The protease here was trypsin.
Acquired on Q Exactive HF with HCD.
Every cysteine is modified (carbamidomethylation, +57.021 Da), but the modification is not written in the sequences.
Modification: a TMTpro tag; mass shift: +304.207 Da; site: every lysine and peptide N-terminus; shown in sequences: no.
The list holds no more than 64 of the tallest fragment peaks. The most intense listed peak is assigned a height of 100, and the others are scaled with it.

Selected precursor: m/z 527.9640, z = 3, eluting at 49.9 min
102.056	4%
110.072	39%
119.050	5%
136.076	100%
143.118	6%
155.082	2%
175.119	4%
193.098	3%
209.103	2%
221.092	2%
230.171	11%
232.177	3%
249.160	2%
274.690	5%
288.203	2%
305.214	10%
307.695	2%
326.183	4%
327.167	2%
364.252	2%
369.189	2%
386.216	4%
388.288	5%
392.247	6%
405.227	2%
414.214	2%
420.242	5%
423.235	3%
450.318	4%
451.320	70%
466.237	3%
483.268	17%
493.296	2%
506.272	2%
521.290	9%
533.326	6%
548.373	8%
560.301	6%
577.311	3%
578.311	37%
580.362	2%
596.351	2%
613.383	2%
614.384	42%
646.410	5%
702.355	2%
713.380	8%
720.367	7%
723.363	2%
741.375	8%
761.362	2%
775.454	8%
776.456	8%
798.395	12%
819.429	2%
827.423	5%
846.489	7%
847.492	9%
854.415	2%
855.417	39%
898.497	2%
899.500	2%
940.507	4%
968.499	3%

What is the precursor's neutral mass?
1580.870 Da, i.e. (m/z − 1.00728) × 3.

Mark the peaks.
m/z 451.32: y1 +K
m/z 614.38: y2 +Y
m/z 307.70: y2²⁺
m/z 392.25: b1 +S
m/z 521.29: b2 +E
m/z 578.31: b3 +G
m/z 741.38: b4 +Y
m/z 798.40: b5 +G
m/z 855.42: b6 +G
m/z 968.50: b7 +L
m/z 560.30: b3-H2O
m/z 723.36: b4-H2O
m/z 364.25: a1
m/z 493.30: a2
m/z 713.38: a4
m/z 827.42: a6
m/z 940.51: a7
m/z 193.10: int GY-CO
m/z 221.09: int GY
m/z 102.06: imm E
m/z 136.08: imm Y
m/z 305.21: cleaved tag

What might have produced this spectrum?
SEGYGGLYK [0.99]
Likely interfering peptide: DLLEAHIPPGGR, 3+, precursor 526.97. Ions: y1 175.12, y4 386.22, y5 483.27, b2 533.33, y6 596.35, b3 646.41, b4 775.45, b5 846.49